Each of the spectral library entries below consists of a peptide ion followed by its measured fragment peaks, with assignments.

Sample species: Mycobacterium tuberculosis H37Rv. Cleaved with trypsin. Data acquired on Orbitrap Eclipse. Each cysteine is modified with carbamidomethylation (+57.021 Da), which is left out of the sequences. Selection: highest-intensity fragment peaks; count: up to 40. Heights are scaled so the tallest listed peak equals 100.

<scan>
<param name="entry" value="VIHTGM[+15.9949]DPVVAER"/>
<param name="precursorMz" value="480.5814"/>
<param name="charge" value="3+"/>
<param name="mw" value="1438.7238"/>
<mass_to_charge>129.102 131.082 136.076 169.133 175.119 181.664 185.165 201.123 213.160 237.123 292.176 304.175 330.191 331.195 350.219 365.229 375.198 389.223 435.264 460.252 462.248 463.237 474.267 510.267 513.285 573.336 589.295 602.347 603.346 660.330 670.383 674.391 696.330 716.426 729.351 747.362 757.347 770.350 798.409 860.444</mass_to_charge>
<ab>2 1 4 2 11 2 23 2 5 12 2 8 36 100 2 14 4 3 4 7 6 20 15 3 3 3 6 2 3 7 2 3 17 2 2 46 2 7 2 7</ab>
<ion>"" "" "" "" "y1" "" "a2" "" "b2" "" "" "" "" "" "b3" "" "y3" "" "" "" "" "" "y4" "" "" "y5" "" "" "" "" "y6" "" "" "" "" "" "" "b7" "" ""</ion>
</scan>
Match confidence: confident

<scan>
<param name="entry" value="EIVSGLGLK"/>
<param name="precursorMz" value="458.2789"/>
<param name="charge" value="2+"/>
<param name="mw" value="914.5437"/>
<mass_to_charge>129.066 129.102 130.086 143.118 147.113 159.113 170.118 175.119 187.108 197.128 215.139 225.124 228.134 243.134 260.197 296.198 297.156 313.224 315.167 317.219 324.193 326.207 388.256 400.256 410.241 414.235 416.263 428.250 430.302 487.324 499.322 517.299 531.288 556.346 574.356 630.381 635.297 644.372 655.412 673.423</mass_to_charge>
<ab>9 9 6 4 13 4 4 5 4 38 72 5 5 9 9 3 5 5 17 30 4 4 4 14 4 4 3 9 9 27 4 4 5 4 100 8 6 5 4 59</ab>
<ion>"" "y1-H2O" "y1-NH3" "" "y1" "int VS-CO" "" "" "int VS" "" "a2" "b2-H2O" "int GLG" "b2" "y2" "" "" "" "int SGLG" "y3" "b3-H2O" "" "" "" "" "" "" "" "y4" "y5" "" "" "" "y6-H2O" "y6" "" "" "" "y7-H2O" "y7"</ion>
</scan>
Match confidence: confident